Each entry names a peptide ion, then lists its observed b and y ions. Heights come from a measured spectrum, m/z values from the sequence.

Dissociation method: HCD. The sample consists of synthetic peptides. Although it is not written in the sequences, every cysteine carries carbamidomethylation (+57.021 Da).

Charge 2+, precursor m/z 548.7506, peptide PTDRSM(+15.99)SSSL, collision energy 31
132.102 490 y1
199.108 150 b2
219.134 999 y2
306.166 90 y3
352.655 330 b6++
396.171 430 b7++
439.687 320 b8++
483.203 170 b9++
704.303 380 b6
791.335 390 b7
878.367 569 b8
898.393 310 y8
965.399 430 b9
999.441 699 y9

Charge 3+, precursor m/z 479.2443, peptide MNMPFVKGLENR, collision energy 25
246.091 320 b2
289.162 50 y2
358.706 50 y6++
377.131 40 b3
408.240 20 y7++
418.204 30 y3
481.775 90 y8++
530.301 999 y9++
588.310 160 y5
595.821 519 y10++
652.843 609 y11++
716.405 80 y6
815.473 40 y7
962.542 20 y8
1059.595 40 y9

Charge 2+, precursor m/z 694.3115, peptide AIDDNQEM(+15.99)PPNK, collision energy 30
147.113 50 y1
185.128 280 b2
300.155 70 b3
358.208 110 y3
455.261 999 y4
602.297 230 y5
731.339 270 y6
859.398 60 y7
973.441 50 y8
1088.468 130 y9
1203.495 390 y10

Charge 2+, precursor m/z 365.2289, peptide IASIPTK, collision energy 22
147.113 30 y1
185.128 390 b2
248.160 10 y2
272.160 30 b3
345.213 569 y3
458.297 50 y4
545.329 969 y5
616.366 999 y6

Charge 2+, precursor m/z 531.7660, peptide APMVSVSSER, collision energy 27
169.097 240 b2
175.119 40 y1
300.138 240 b3
391.194 40 y3
399.206 190 b4
447.721 40 y8++
478.226 210 y4
486.238 50 b5
496.247 959 y9++
577.294 180 y5
585.307 10 b6
664.326 999 y6
763.394 569 y7
894.435 500 y8
991.488 30 y9

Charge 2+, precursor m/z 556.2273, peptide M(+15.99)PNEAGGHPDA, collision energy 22
245.095 250 b2
302.135 999 y3
511.703 500 b10++
553.237 500 y6
624.274 500 y7
810.320 749 b8
867.359 500 y9

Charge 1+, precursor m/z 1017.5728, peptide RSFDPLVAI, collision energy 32
391.209 10 b3
506.236 999 b4
815.441 20 b7
886.478 20 b8